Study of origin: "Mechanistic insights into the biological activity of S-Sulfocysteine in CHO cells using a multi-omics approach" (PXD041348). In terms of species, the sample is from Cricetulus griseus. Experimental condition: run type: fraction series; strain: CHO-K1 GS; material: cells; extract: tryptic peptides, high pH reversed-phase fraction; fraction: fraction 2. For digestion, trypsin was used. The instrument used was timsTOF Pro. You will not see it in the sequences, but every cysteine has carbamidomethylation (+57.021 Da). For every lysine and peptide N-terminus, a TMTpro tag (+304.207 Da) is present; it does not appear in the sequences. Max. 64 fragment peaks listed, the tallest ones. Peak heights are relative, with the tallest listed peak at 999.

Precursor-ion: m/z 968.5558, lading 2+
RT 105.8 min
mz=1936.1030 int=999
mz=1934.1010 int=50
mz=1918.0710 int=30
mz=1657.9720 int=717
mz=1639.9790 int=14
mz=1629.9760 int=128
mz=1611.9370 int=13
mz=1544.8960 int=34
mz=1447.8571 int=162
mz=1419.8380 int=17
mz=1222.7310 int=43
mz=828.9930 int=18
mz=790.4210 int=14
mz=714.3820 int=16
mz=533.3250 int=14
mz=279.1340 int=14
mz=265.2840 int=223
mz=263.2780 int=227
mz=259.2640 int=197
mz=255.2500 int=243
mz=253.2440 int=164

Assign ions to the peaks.
ion	m/z
y_2 +PY	279.13
y_6	714.38
b_2 +ID	533.33
b_4 +QE	790.42
b_5 +K	1222.73
b_7 +PQ	1447.86
b_8 +P	1544.90
b_9 +I	1657.97
b_9-18	1639.98
a_7	1419.84
a_9	1629.98
parent	1936.10

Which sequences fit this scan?
IDQEKPQPIPY [secure]

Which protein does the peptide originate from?
Glucose-6-phosphate 1-dehydrogenase (G6PD, O55044), residues 472 to 482; it is shared, with other genes numbering 2.

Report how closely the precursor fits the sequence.
Calculation gives m/z 968.5554, hence an error of +0.4 ppm.

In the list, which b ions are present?
b2, b4, b5, b7, b8 and b9.

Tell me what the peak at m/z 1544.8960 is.
At m/z 1544.8960: b_8, corresponding to the first 8 residues (IDQEKPQP), charge 1+.